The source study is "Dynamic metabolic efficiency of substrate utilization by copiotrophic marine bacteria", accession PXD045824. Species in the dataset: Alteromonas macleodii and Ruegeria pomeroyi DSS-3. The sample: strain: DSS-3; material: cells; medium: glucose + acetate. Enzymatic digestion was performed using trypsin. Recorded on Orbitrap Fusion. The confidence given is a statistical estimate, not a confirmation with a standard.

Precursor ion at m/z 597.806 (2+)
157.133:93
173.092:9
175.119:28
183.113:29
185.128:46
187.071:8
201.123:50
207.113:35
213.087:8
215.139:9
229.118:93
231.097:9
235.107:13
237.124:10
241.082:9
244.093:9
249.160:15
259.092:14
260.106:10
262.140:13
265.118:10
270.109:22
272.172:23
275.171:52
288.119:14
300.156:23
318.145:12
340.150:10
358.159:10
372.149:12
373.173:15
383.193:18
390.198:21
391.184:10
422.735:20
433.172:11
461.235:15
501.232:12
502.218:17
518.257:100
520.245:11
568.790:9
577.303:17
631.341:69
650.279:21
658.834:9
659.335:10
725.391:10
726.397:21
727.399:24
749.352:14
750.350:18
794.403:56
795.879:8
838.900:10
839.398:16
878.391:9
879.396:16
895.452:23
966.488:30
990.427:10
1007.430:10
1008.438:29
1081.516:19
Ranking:
  LDATYIGADGAK, 99%
Cleavages seen: 9 of 11
Neutral mass: 1193.597 Da
Order not shown by the fragments: G10-K12
Interpreted peaks: internal AT at 173.09, internal DA at 187.07, a2 at 201.12, b2 at 229.12, internal TY-28 at 237.12, internal GAD at 244.09, internal TY at 265.12, internal DAT-18 at 270.11, y3 at 275.17, internal DAT at 288.12, b3 at 300.16, y4-17 at 373.17, b4-18 at 383.19, y4 at 390.20, y5 at 461.24, y6-17 at 501.23, y6 at 518.26, y7 at 631.34, b6-18 at 659.34, y8 at 794.40, y9 at 895.45, y10 at 966.49, y11 at 1081.52
Probably mixed in: ALEEVMQEDK (2+), giving b2 at 185.13, y2 at 262.14, y3 at 391.18, y5 at 650.28, y6 at 749.35, y7 at 878.39, y8 at 1007.43